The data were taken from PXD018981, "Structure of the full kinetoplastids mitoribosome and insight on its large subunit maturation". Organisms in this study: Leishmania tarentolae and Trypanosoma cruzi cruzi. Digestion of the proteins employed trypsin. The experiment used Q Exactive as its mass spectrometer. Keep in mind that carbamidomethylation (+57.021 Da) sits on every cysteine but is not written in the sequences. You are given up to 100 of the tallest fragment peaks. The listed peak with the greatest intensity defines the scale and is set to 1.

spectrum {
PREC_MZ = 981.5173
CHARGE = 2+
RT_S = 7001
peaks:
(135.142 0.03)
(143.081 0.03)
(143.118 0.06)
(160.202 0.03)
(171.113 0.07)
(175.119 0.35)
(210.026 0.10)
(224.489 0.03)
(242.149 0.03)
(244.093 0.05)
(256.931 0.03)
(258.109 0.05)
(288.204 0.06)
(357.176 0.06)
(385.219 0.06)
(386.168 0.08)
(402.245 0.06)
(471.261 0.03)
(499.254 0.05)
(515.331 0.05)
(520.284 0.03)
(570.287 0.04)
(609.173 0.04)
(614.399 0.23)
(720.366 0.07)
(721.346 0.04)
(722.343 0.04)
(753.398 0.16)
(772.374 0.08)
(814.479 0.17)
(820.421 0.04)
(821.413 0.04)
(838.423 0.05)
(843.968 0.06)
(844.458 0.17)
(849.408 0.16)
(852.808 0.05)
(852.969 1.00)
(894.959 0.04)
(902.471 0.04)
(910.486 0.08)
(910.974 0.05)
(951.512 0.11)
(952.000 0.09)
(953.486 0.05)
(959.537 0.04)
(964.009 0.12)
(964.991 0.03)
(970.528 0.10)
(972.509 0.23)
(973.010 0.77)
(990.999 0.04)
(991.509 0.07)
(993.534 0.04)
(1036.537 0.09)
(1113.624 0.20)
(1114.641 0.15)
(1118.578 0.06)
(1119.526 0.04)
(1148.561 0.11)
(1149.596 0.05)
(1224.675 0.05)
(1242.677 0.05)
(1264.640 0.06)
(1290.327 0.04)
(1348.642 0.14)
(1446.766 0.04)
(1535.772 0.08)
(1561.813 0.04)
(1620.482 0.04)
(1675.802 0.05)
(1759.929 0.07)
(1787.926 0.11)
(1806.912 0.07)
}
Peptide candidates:
#1 AADQLAKEGIEAEVINLR + a sodium ion in place of a proton (+21.982 Da) (site open), 0.90
Annotation: 175.119 y1, 288.204 y2, 402.245 y3, 515.331 y4, 614.399 y5, 814.479 y7, 1113.624 y10, 1264.640 y11, 852.969 y15++, 910.486 y16++, 143.081 b2, 258.109 b3, 386.168 b4, 499.254 b5, 570.287 b6, 849.408 b8, 1148.561 b11, 1348.642 b13, 1787.926 b17, 385.219 y3-NH3, 1446.766 y13-NH3, 843.968 y15-H2O++, 844.458 y15-NH3++, 772.374 b15-NH3++, 821.413 a8, 1759.929 a17, 972.509 p-H2O++, 973.010 p-NH3++, 143.118 int. GI-CO, 171.113 int. GI, 242.149 int. QL, 244.093 int. DQ, 357.176 int. DQL